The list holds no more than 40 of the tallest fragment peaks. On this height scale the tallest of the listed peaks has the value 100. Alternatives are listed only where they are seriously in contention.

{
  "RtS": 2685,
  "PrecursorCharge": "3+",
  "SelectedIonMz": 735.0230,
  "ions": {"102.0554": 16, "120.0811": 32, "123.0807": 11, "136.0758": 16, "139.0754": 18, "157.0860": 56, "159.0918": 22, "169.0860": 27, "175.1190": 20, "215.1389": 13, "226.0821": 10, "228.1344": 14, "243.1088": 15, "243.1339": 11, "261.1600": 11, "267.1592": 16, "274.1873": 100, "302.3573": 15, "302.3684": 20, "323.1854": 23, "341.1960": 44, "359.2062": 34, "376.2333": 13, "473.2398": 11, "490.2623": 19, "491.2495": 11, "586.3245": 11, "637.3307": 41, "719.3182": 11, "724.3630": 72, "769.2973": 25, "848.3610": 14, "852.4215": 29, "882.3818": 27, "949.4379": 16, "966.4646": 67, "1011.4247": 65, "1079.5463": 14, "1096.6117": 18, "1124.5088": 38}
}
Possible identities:
- YPGYC[+57.0215]QIEIINQSFTDVR: 99%
Modifications: carbamidomethylation on C5
Chemical formula: C98H147N25O31S
Bond coverage: 11 of 17
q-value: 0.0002
From protein: VirK protein (C3928_04335, A0A0C9PG21)
Protein positions: 43-60
Protein's organism: Legionella pneumophila
Fragment annotation: 175.1190: y1 | 274.1873: y2 | 490.2623: y4 | 637.3307: y5 | 724.3630: y6 | 852.4215: y7 | 966.4646: y8 | 1079.5463: y9 | 769.2973: b6 | 882.3818: b7 | 1011.4247: b8 | 1124.5088: b9 | 473.2398: y4-NH3 | 949.4379: y8-NH3 | 215.1389: internal-IE-CO | 228.1344: internal-IN | 243.1088: internal-NQ | 243.1339: internal-IE | 719.3182: internal-PGYC[+57.0215]QI | 102.0554: imm(E) | 120.0811: imm(F) | 136.0758: imm(Y)

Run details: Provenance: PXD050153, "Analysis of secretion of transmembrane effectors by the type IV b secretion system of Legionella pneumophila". This sample is of Legionella pneumophila origin. enzyme=trypsin. Instrument: Q Exactive, HCD.